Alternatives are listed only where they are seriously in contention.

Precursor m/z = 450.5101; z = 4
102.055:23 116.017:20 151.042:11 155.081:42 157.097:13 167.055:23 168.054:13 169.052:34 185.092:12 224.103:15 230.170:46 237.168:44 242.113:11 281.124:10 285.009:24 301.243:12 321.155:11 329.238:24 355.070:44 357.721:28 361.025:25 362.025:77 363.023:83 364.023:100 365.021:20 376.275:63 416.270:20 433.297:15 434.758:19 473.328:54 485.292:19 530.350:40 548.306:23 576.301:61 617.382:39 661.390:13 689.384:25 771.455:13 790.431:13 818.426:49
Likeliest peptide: (+229.16)-VSC(+57.02)LEIPGPSGPK(+229.16) (high)
Elemental formula: C74[13C]8H137N17[15N]2O23S | Theoretical neutral mass: 1798.0065 Da | Mass error: +2.7 ppm | Intensity explained: 57% | Backbone bonds with an ion: 12 of 12 | From protein: Collagen alpha-2(VI) chain (COL6A2, P12110) | Residues: 249-261 | Protein's organism: Homo sapiens
Assigned peaks:
* 376.275 = y1
* 576.301 = b3
* 473.328 = y2
* 818.426 = b5
* 230.170 = cleaved tag
* 237.168 = y2^2
* 155.081 = PG internal
* 530.350 = y3
* 617.382 = y4
* 357.721 = y5^2
* 689.384 = b4
* 329.238 = b1
* 102.055 = imm E
* 548.306 = a3
* 416.270 = b2
* 434.758 = y7^2
* 224.103 = GPS-H2O internal
* 661.390 = a4
* 157.097 = PS-CO internal
* 771.455 = y6
* 790.431 = a5
* 185.092 = PS internal
* 301.243 = a1
* 242.113 = GPS internal

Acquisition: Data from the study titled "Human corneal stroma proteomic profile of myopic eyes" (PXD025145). The analysed material came from Homo sapiens. Sample details: run type: fraction series; material: corneal stroma tissue (surgical lenticule); clinical group: myopia; tmt channels: low myopia (3 pools) and high myopia (3 pools); fraction: fraction 11. Enzyme: trypsin. Measured on Q Exactive (HCD).